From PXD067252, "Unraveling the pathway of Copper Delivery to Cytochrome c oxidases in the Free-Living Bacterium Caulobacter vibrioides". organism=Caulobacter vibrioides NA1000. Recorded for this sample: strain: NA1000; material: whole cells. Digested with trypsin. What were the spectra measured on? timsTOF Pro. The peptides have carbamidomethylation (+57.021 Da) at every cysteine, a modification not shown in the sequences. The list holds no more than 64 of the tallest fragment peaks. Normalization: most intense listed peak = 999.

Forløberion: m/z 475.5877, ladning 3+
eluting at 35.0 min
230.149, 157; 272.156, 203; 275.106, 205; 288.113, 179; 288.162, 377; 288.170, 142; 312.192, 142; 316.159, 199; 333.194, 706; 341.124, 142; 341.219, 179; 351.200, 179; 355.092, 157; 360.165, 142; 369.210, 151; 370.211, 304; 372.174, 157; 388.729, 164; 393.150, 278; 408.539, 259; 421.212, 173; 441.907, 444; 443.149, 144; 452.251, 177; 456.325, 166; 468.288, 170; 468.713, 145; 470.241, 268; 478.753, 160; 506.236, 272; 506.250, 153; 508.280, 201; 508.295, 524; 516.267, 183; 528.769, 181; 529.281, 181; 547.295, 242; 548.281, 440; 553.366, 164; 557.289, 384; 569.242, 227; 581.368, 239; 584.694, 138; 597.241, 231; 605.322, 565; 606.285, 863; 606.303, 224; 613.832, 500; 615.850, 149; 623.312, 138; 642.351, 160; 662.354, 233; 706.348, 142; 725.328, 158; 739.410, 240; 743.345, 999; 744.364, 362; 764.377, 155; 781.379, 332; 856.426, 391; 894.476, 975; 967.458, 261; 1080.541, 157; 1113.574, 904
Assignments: 333.194 (y2+); 606.285 (y5+); 743.345 (y6+); 372.174 (y6++); 856.426 (y7+); 528.769 (y9++); 1113.574 (y10+); 557.289 (y10++); 613.832 (y11++); 662.354 (y12++); 441.907 (y12+++); 312.192 (b3+); 369.210 (b4+); 725.328 (y6-H2O+); 548.281 (y10-H2O++); 605.322 (y11-NH3++); 351.200 (b4-H2O+); 452.251 (b5-H2O+); 341.219 (a4+); 581.368 (int PLGTVL)
Top hit: TPLGTVLHTGDWK (confidence 99%)
Modifications: none
Precursor mass error: -3.3 ppm
Backbone bonds with an ion: 8 of 12
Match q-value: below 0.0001
Observed mass: 1423.741 Da
Order taken from the database: T5-V6, T9-D11, W12-K13